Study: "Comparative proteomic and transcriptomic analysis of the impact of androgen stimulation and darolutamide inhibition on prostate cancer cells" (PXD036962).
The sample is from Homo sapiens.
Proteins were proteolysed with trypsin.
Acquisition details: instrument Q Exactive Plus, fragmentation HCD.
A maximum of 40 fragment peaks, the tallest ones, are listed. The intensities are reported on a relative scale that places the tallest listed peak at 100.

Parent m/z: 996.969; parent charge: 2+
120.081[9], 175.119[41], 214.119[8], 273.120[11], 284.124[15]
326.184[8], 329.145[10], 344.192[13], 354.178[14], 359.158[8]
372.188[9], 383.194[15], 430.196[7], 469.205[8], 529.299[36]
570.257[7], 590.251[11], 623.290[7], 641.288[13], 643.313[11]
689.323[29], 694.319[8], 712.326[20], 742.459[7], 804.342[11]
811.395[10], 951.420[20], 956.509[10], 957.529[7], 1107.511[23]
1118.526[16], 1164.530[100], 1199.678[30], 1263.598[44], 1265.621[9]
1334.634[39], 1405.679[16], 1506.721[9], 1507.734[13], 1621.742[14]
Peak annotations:
  175.12 y1
  590.25 y5
  689.32 y6
  804.34 y7
  951.42 y8
  1107.51 y10
  1164.53 y11
  1263.60 y12
  1334.63 y13
  1405.68 y14
  1506.72 y15
  1621.74 y16
  273.12 b4
  372.19 b5
  354.18 b5-18
  469.21 b6-18
  570.26 b7-18
  641.29 b8-18
  712.33 b9-18
  811.40 b10-18
  344.19 a5
  214.12 GGV internal
  329.15 VS[Formyl]N internal
  359.16 DTAA internal
  120.08 F immonium
  1507.73 y15 M+1
What it could be:
  GTGGVDTAAVGGVFDVS[Formyl]NADR | 85%
Molecular formula: C82H129N25O33
Explained intensity: 73%
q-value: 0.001
Taxon: Homo sapiens